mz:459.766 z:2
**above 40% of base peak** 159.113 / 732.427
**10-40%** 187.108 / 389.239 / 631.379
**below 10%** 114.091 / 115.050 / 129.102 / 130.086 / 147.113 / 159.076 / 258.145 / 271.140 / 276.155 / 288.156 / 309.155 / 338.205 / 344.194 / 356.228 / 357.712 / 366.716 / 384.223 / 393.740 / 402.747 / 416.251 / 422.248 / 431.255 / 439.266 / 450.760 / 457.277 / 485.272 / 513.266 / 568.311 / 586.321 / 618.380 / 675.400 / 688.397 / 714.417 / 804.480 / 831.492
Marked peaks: {"y1": 147.113, "y2": 276.155, "y3": 389.239, "y4": 631.379, "y5": 732.427, "y5 2+": 366.716, "y6": 831.492, "y6 2+": 416.251, "b2": 187.108, "b3": 288.156, "y1-H2O": 129.102, "y1-NH3": 130.086, "y2-H2O": 258.145, "y5-H2O": 714.417, "y5-H2O 2+": 357.712, "b4-NH3": 513.266, "a2": 159.113, "prec-H2O 2+": 450.760, "internal TK[+114.0429]": 344.194, "internal K[+114.0429]L": 356.228, "internal TK[+114.0429]L-H2O": 439.266, "internal TK[+114.0429]L": 457.277, "internal K[+114.0429]LE": 485.272, "internal TK[+114.0429]LE": 586.321}
Best match: SVTK[+114.0429]LEK (high)
Mods: a diglycine remnant of ubiquitin on K4
Molecular formula: C39H71N11O14
Backbone bonds with an ion: 6 of 6
Observed mass: 917.517 Da
Stretches of unproven order: none

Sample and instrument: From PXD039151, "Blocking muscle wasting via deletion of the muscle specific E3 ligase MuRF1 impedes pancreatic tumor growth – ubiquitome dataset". Species sampled: Mus musculus. Proteins were digested with trypsin. MS/MS on Orbitrap Fusion Lumos, fragmentation by HCD.